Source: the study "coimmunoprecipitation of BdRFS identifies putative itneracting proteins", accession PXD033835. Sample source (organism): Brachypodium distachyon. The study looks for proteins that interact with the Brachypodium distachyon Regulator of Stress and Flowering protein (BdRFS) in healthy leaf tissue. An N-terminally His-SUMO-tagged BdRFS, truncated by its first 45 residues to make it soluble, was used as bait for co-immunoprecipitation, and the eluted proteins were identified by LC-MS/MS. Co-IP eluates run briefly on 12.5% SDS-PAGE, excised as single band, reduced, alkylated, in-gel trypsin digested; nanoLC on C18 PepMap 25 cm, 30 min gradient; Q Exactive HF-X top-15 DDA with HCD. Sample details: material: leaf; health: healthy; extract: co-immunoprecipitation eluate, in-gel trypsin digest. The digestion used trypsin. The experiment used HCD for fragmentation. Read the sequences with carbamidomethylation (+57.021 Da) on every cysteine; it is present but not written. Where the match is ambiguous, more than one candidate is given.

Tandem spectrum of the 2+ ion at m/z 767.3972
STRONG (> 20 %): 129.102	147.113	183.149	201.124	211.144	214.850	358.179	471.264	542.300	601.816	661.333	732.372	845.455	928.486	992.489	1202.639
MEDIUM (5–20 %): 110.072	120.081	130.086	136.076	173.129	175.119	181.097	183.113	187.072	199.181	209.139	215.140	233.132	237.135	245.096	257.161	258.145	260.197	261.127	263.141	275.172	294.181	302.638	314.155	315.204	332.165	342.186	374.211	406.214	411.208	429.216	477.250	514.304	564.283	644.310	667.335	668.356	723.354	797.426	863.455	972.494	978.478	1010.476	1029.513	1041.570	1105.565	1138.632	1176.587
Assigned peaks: 147.113 -> y1; 275.172 -> y2; 406.214 -> y3; 477.250 -> y4; 564.283 -> y5; 661.333 -> y6; 732.372 -> y7; 845.455 -> y8; 992.489 -> y9; 1105.565 -> y10; 1202.639 -> y11; 601.816 -> y11^2; 667.335 -> y12^2; 201.124 -> b2; 332.165 -> b3; 429.216 -> b4; 542.300 -> b5; 129.102 -> y1-H2O; 130.086 -> y1-NH3; 257.161 -> y2-H2O; 258.145 -> y2-NH3; 644.310 -> y6-NH3; 358.179 -> y7-NH3^2; 928.486 -> y9-CH4SO; 1041.570 -> y10-CH4SO; 1138.632 -> y11-CH4SO; 183.113 -> b2-H2O; 314.155 -> b3-H2O; 411.208 -> b4-H2O; 173.129 -> a2; 514.304 -> a5; 183.149 -> int PI-CO; 211.144 -> int PI; 233.132 -> int IM[+15.9949]-CO; 261.127 -> int IM[+15.9949]; 342.186 -> int MPI; 374.211 -> int IM[+15.9949]I; 471.264 -> int PIM[+15.9949]I
Ranking: {"LSMPIM[+15.9949]IAPSAMQK": "99%"}
PTMs: oxidation on M6
Elemental formula: C66H116N16O19S3
Calculated monoisotopic mass: 1532.7765 Da
Precursor mass error: +2.2 ppm
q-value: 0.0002
Organism: Brachypodium distachyon
Observed mass: 1532.780 Da